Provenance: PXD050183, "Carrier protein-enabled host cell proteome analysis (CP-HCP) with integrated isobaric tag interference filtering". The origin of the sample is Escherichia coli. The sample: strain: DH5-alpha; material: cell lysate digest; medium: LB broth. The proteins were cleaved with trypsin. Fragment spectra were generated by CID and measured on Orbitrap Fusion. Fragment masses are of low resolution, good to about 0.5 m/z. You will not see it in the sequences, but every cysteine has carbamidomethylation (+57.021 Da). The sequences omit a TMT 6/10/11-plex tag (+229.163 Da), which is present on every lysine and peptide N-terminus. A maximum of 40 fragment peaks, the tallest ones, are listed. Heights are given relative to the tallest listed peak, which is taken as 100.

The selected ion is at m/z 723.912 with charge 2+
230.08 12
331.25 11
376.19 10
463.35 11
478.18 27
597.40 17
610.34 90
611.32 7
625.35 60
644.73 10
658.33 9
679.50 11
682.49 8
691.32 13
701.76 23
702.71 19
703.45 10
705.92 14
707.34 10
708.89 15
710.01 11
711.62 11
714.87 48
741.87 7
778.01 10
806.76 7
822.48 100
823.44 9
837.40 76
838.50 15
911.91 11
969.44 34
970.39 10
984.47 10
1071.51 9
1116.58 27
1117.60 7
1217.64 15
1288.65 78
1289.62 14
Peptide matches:
1. TFFPDFSK - very strong, 99%
Mods: only the fixed ones
Molecular formula: C65[13C]8H105N11[15N]2O17
Theoretical neutral mass: 1445.7960 Da
Share of listed intensity explained: 66%
Bond coverage: 6 of 7
Protein's organism: Escherichia coli
Stretches of unproven order: P4-D5
Peak annotations:
230.08 12 unknown
331.25 11 b1
376.19 10 y1
463.35 11 y2
478.18 27 b2
597.40 17 a3
610.34 90 y3
611.32 7 y3 13C
625.35 60 b3
644.73 10 unknown
658.33 9 unknown
679.50 11 unknown
682.49 8 unknown
691.32 13 unknown
701.76 23 unknown
702.71 19 unknown
703.45 10 unknown
705.92 14 unknown
707.34 10 y4-H2O
708.89 15 unknown
710.01 11 unknown
711.62 11 unknown
714.87 48 precursor-H2O++
741.87 7 unknown
778.01 10 unknown
806.76 7 unknown
822.48 100 y5
823.44 9 y5 13C
837.40 76 b5
838.50 15 b5 13C
911.91 11 unknown
969.44 34 y6
970.39 10 y6 13C
984.47 10 b6
1071.51 9 b7
1116.58 27 y7
1117.60 7 y7 13C
1217.64 15 unknown
1288.65 78 unknown
1289.62 14 unknown